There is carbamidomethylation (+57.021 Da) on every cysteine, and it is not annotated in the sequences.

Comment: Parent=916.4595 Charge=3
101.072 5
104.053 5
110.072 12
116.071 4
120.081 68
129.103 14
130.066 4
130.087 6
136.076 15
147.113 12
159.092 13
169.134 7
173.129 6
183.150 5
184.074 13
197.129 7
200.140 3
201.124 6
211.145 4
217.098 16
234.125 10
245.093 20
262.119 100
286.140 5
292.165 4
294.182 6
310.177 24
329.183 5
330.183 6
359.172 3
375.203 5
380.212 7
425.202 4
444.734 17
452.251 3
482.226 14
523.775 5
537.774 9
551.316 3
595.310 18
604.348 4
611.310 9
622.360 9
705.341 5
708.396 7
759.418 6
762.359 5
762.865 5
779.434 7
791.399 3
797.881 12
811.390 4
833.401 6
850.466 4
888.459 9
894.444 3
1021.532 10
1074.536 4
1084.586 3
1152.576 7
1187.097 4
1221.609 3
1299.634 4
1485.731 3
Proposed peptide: FNIPPVGTVAHEWFMGNAAILGDYK - 99%
Modifications: none
Chemical formula: C129H187N31O34S
Precursor mass error: -0.4 ppm
Share of listed intensity explained: 71%
Bond coverage: 14 of 24
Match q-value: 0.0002
Stretches of unproven order: F1-N2, P4-E12, G16-N17
Ion assignments:
- 104.053: immonium M
- 110.072: immonium H
- 120.081: immonium F
- 129.103: y1-H2O
- 130.087: y1-NH3
- 136.076: immonium Y
- 147.113: y1
- 159.092: immonium W
- 169.134: int(PV-CO)
- 173.129: int(TV-CO)
- 183.150: int(IP-CO)
- 197.129: int(PV)
- 201.124: int(TV)
- 211.145: int(IP)
- 234.125: a2
- 245.093: b2-NH3
- 262.119: b2
- 286.140: int(LGD)
- 292.165: y2-H2O
- 294.182: int(PPV)
- 310.177: y2
- 329.183: int(GTVA)
- 375.203: b3
- 425.202: y3
- 452.251: int(PPVGT)
- 482.226: y4
- 551.316: int(PPVGTV)
- 595.310: y5
- 708.396: y6
- 779.434: y7
- 850.466: y8
- 1021.532: y10
- 1152.576: y11
- 1187.097: y22²⁺
- 1299.634: y12
- 1485.731: y13

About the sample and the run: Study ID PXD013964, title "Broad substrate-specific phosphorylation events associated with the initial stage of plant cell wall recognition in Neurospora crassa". organism=Neurospora crassa. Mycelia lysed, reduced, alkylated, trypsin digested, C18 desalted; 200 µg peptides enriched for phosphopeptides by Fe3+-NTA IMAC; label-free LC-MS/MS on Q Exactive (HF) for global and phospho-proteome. Digested with trypsin.